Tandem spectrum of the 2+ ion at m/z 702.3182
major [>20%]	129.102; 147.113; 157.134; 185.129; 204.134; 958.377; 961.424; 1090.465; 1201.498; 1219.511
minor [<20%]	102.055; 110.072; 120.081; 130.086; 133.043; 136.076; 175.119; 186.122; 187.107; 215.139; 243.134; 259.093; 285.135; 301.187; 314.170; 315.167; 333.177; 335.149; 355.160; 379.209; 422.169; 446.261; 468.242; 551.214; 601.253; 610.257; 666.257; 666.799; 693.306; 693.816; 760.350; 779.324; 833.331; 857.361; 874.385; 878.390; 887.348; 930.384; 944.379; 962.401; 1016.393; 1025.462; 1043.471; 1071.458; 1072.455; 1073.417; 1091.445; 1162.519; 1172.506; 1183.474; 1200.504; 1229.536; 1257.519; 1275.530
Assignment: ALEESNYELEGK plus a sodium ion in place of a proton (+21.982 Da), site not determined 0.90
Organism: Homo sapiens
Labelled peaks: 157.134 a2; 1219.511 y10; 204.134 y2; 185.129 b2; 129.102 y1-H2O; 1090.465 y9; 961.424 y8; 1201.498 y10-H2O; 147.113 y1; 958.377 b8; 130.086 y1-NH3; 1172.506 a10; 1200.504 b10; 102.055 imm(E); 315.167 y3-H2O; 243.134 internal LE; 215.139 internal LE-CO; 1072.455 y9-H2O; 186.122 y2-H2O; 601.253 y10-H2O(2+); 314.170 b3; 610.257 y10(2+); 874.385 y7; 136.076 imm(Y); 1071.458 b9; 1257.519 b11; 930.384 a8; 1043.471 a9; 333.177 y3; 1229.536 a11; 666.799 y11(2+); 1183.474 b10-NH3; 187.107 y2-NH3; 760.350 y6; 446.261 y4; 857.361 y7-NH3; 259.093 internal EE

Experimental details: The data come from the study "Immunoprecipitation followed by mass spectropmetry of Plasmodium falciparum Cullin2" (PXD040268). Organism: Plasmodium falciparum 3D7. Sample details: material: asexual blood-stage parasites (saponin-isolated); extract: anti-HA immunoprecipitate. Proteins were proteolysed with trypsin. The instrument was Q Exactive HF, and the fragmentation method was HCD.